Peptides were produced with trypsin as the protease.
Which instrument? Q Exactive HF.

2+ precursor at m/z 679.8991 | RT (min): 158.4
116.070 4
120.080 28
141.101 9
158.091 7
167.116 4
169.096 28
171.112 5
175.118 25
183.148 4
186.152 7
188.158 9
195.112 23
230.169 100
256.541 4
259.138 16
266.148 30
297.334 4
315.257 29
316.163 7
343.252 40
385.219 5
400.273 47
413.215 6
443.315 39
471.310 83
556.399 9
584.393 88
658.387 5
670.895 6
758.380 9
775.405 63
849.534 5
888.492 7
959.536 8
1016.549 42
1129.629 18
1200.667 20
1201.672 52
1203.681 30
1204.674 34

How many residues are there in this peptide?
Peptide length = 11 residues.

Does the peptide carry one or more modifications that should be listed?
Yes, the peptide bears a TMT 6/10/11-plex tag on the N-terminus.

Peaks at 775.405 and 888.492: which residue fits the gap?
Between the peaks lies a gap of 113.087, matching leucine or isoleucine (L/I), for which the residue mass is 113.084.

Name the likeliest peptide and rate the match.
1) [TMT6plex]-LGALPPAFSTR (prob. 99%)

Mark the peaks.
230.17 tag ion; 584.39 b4; 471.31 b3; 775.41 y7; 400.27 b2; 1016.55 y10; 343.25 b1; 443.32 a3; 266.15 int PPA; 315.26 a1; 169.10 int PA; 120.08 immonium F; 175.12 y1; 195.11 int PP; 259.14 y2-NH3; 556.40 a4; 758.38 y7-NH3; 141.10 int PA-CO; 888.49 y8; 158.09 y1-NH3; 316.16 int PAF; 413.22 int PPAF; 670.90 parent-H2O++; 849.53 b7; 167.12 int PP-CO

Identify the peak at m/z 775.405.
The peak at m/z 775.405 belongs to y7, i.e. the last 7 residues (PPAFSTR), charge 1+.

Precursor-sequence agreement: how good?
Calc. m/z 679.9033, error -6.2 ppm.

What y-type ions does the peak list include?
y1, y7, y8 and y10.